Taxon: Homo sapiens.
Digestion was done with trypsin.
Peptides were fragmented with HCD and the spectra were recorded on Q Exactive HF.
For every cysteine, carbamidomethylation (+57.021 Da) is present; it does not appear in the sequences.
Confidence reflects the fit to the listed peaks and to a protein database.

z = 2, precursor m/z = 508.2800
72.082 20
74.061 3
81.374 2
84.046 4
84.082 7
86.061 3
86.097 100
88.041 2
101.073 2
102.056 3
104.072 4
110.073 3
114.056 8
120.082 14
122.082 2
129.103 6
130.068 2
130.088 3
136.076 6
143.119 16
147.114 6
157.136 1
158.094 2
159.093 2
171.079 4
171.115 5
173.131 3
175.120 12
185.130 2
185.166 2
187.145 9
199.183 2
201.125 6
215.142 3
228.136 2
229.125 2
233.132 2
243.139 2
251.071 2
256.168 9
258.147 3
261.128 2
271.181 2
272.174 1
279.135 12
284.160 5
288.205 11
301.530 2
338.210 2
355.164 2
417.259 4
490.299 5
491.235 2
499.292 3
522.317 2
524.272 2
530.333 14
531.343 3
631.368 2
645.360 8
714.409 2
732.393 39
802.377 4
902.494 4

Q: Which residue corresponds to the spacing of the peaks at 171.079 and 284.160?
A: The residue matching the gap of 113.081 is leucine or isoleucine (L/I), residue mass 113.084.

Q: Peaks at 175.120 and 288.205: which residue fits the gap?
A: Delta = 113.085; match: leucine or isoleucine (L/I) (residue mass 113.084).

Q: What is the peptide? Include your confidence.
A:
#1 [Acetyl]-AGLSDLELR	99%

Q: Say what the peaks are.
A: {"imm(E-H2O)": 84.046, "a1": 86.061, "imm(L/I)": 86.097, "imm(D)": 88.041, "imm(E)": 102.056, "b1": 114.056, "internal-GL-CO": 143.119, "y1-NH3": 158.094, "b2": 171.079, "internal-GL": 171.115, "internal-LS-CO": 173.131, "y1": 175.120, "internal-LS": 201.125, "a3": 256.168, "internal-GLS": 258.147, "y2-NH3": 271.181, "b3": 284.160, "y2": 288.205, "y4": 530.333, "y5": 645.360, "y6": 732.393, "y8": 902.494}